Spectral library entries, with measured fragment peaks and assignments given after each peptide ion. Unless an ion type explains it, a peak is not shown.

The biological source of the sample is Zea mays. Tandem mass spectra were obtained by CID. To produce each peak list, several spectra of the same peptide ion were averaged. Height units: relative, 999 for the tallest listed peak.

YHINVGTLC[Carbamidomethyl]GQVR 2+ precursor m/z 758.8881
301.125 (559) = b2
414.208 (375) = b3
528.246 (302) = b4
599.316 (150) = a5
608.817 (49) = y11^2
619.289 (121) = y5
627.315 (718) = b5
677.344 (402) = y12^2
684.341 (133) = b6
732.374 (126) = y6
749.869 (180) = p-H2O^2
750.369 (515) = p-NH3^2
833.412 (294) = y7
890.439 (999) = y8
989.502 (209) = y9
1103.547 (574) = y10
1216.633 (439) = y11
Assignment confidence: 99%

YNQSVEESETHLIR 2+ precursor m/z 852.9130
401.282 (219) = y3
406.165 (463) = b3
475.188 (221) = b4-H2O
476.178 (202) = b4-NH3
493.196 (376) = b4
538.336 (292) = y4
574.252 (300) = b5-H2O
592.262 (261) = b5
639.386 (370) = y5
705.345 (199) = y12-H2O^2
705.842 (307) = y12-NH3^2
714.349 (512) = y12^2
721.301 (196) = b6
762.859 (186) = y13-NH3^2
768.423 (248) = y6
771.370 (348) = y13^2
843.894 (366) = p-H2O^2
844.391 (906) = p-NH3^2
850.346 (199) = b7
855.456 (716) = y7
984.496 (609) = y8
1113.542 (999) = y9
1212.608 (294) = y10
1299.636 (297) = y11
Assignment confidence: 99%

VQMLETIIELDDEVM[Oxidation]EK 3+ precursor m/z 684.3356
359.170 (114) = b3
423.181 (150) = y3
522.252 (161) = y4
601.291 (250) = b5
651.292 (235) = y5
702.338 (575) = b6
766.319 (460) = y6
797.410 (465) = b7-H2O
815.421 (366) = b7
817.341 (231) = y7-CH4SO
881.344 (999) = y7
910.490 (91) = b8-H2O
928.504 (152) = b8
930.423 (164) = y8-CH4SO
994.424 (497) = y8
1057.552 (145) = b9
1123.463 (335) = y9
1236.552 (130) = y10
Assignment confidence: 99%

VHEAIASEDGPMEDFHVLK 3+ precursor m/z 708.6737
332.102 (181) = int SED
366.167 (297) = b3
437.207 (422) = b4
496.318 (245) = y4
550.289 (768) = b5
553.748 (335) = b11^2
558.274 (802) = y9^2
586.785 (705) = y10^2
621.324 (582) = b6
643.383 (293) = y5
675.642 (506) = y18^3
690.346 (282) = b7-H2O
702.657 (426) = p-H2O^3
758.409 (682) = y6
819.390 (317) = b8-H2O
837.401 (317) = b8
844.387 (248) = y15^2
883.365 (152) = b16^2
887.451 (999) = y7
944.432 (497) = y17^2
952.425 (431) = b9
991.433 (158) = b10-H2O
1009.448 (738) = b10
1018.487 (412) = y8
1115.542 (399) = y9
1172.556 (232) = y10
Assignment confidence: 99%

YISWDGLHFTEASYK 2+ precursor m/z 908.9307
277.149 (222) = b2
310.170 (173) = y2
364.179 (155) = b3
389.138 (159) = int SWD
397.200 (157) = y3
468.237 (97) = y4
597.280 (145) = y5
634.297 (130) = y11^2
665.283 (159) = b5
698.323 (275) = y6
727.332 (188) = y12^2
727.833 (199) = y12^2 M+1
770.847 (999) = y13^2
827.381 (271) = y14^2
835.391 (124) = b7
845.391 (273) = y7
899.911 (244) = p-H2O^2
900.416 (431) = p-NH3^2
972.450 (97) = b8
982.452 (391) = y8
1119.519 (158) = b9
1152.561 (265) = y10
1267.572 (135) = y11
1268.592 (87) = y11 M+1
1540.704 (131) = y13
Assignment confidence: 99%